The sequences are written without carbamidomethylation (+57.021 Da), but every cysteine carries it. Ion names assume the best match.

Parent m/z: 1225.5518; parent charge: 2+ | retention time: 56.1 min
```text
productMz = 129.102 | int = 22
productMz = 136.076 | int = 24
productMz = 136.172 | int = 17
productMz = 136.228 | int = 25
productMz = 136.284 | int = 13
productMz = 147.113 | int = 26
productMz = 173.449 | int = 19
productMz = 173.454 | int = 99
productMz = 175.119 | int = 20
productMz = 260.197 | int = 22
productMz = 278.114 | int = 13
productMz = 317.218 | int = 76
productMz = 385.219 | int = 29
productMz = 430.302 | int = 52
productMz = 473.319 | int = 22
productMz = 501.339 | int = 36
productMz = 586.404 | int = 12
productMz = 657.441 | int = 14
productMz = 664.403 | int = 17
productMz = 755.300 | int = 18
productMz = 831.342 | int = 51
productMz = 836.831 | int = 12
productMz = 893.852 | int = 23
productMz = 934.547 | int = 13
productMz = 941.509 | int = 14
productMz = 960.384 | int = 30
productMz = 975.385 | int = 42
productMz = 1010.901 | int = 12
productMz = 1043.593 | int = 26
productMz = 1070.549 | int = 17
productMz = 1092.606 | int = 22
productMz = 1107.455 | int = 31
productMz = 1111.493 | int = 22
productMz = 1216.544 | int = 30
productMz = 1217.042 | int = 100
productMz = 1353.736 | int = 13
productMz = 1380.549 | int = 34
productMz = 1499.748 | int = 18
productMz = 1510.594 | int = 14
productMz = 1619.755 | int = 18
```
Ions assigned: 175.119: y1 | 473.319: y4 | 586.404: y5 | 657.441: y6 | 934.547: y8 | 1499.748: y13 | 1111.493: y19²⁺ | 1216.544: parent-H2O²⁺ | 1217.042: parent-NH3²⁺ | 136.076: immonium Y
Proposed peptides:
- VEGNCDEFGTDEYNYALGLKR - 0.90
Modifications: only the fixed ones; Calculated monoisotopic mass: 2449.0856 Da; Intensity explained: 25%; Measured neutral mass: 2449.089 Da; Stretches of unproven order: V1-E2, G3-F8, G9-Y13, N14-Y15, G18-K20

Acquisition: Species listed for the study: Sulfurospirillum multivorans and Sulfurospirillum cavolei NBRC 109482. Sample conditions: material: cells; extract: crude extract, short SDS gel cleanup. Proteolysis: trypsin. Instrument and fragmentation method: Orbitrap Fusion, HCD.